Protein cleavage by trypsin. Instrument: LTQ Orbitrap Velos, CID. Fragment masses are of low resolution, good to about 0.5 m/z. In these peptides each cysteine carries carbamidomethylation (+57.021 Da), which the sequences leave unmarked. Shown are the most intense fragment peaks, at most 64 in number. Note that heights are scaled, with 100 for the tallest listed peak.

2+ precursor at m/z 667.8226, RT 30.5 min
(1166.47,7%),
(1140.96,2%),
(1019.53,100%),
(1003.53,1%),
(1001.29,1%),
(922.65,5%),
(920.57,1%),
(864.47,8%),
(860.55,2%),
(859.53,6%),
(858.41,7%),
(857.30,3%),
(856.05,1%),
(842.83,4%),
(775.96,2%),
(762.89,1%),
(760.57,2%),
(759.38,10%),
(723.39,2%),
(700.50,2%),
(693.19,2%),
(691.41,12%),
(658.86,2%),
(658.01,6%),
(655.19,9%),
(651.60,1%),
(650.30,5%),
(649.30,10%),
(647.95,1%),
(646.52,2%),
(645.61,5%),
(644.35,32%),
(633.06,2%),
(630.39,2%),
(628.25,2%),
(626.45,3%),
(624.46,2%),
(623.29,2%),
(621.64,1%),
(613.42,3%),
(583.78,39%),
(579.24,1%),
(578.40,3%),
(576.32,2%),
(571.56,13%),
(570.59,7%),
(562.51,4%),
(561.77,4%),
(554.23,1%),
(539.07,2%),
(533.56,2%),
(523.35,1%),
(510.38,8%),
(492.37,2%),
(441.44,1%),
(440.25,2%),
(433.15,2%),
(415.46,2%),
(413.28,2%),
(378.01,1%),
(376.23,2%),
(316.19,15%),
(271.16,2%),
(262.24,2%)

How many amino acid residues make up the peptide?
The peptide has 12 residues.

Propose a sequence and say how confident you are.
PAFPYDPNTNAK (prob. 99%)

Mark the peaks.
433.15  y4
644.35  y6
759.38  y7
1019.53  y9
510.38  y9(2+)
1166.47  y10
583.78  y10(2+)
316.19  b3
413.28  b4
691.41  b6
626.45  y6-18
760.57  y7 13C

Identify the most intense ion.
The ion observed at m/z 1019.53 is y9. It represents the last 9 residues (PYDPNTNAK), charge 1+.

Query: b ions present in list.
b3, b4 and b6.